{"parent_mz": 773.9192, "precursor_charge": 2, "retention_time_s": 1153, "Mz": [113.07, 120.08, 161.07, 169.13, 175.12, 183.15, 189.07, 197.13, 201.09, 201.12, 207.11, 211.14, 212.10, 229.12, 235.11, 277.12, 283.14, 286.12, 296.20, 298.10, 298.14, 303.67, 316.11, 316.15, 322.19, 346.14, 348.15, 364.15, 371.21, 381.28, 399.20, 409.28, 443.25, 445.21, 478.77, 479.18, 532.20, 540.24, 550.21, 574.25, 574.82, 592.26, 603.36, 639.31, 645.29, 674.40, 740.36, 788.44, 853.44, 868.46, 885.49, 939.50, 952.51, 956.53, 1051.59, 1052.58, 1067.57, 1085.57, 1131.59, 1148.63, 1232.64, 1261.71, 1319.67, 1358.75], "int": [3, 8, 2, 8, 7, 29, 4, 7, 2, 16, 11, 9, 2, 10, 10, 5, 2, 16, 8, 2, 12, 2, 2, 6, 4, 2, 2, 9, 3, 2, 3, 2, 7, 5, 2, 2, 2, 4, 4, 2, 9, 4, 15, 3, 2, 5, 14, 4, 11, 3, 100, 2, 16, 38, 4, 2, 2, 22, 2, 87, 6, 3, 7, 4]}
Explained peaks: 161.07 a2, 175.12 y1, 189.07 b2, 286.12 b3, 296.20 int. PVV, 371.21 a4, 399.20 b4, 409.28 int. IPVV, 540.24 y4, 574.82 y10^2, 639.31 y5, 740.36 y6, 853.44 y7, 952.51 y8, 1131.59 y10-NH3, 1148.63 y10, 1261.71 y11, 1358.75 y12
Match: GMPIPVVITVYSDR
Confidence: 99%
Mods: none; Observed mass: 1545.824 Da; Stretches of unproven order: G1-M2, P5-V6, Y11-D13

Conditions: Sample details: organism: unclassified Chromatiaceae bacterium; strain: isolate SS13; material: cells. Protein digestion was performed with trypsin. Spectra from Q Exactive HF.